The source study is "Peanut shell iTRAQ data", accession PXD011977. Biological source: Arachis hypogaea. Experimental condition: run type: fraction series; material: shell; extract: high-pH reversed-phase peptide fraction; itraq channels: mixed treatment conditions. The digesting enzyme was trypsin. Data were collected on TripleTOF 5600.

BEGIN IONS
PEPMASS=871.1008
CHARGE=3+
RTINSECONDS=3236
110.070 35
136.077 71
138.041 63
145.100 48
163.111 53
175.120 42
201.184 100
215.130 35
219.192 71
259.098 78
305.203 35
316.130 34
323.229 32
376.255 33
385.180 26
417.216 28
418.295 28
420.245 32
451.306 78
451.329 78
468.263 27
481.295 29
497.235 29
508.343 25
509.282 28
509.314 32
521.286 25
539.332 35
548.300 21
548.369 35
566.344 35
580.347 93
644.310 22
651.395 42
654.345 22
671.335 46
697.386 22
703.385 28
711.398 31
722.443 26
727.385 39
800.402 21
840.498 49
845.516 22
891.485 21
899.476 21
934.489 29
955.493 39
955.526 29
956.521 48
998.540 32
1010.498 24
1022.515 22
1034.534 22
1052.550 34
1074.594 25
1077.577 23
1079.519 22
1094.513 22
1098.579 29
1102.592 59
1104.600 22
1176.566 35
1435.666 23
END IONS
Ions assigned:
- 451.33: y1+
- 566.34: y2+
- 697.39: y3+
- 899.48: y5+
- 1098.58: y7+
- 509.31: b2+
- 580.35: b3+
- 727.39: b4+
- 840.50: b5+
- 955.53: b6+
- 1102.59: b7+
- 1010.50: y6-NH3+
- 654.35: y10-H2O++
- 934.49: y15-NH3++
- 481.30: a2+
- 1074.59: a7+
Candidate sequences:
1) (itraq8)-GFAFIDFPSVGAAQAMMDK(itraq8)	99%
Chemical formula: C105[13C]14H183N27[15N]2O32S2
Precursor error: -24.1 ppm
Bonds covered: 11 of 18
Order not fixed by the main ion series: G1-F2, P8-A12, A13-Q14, A15-M16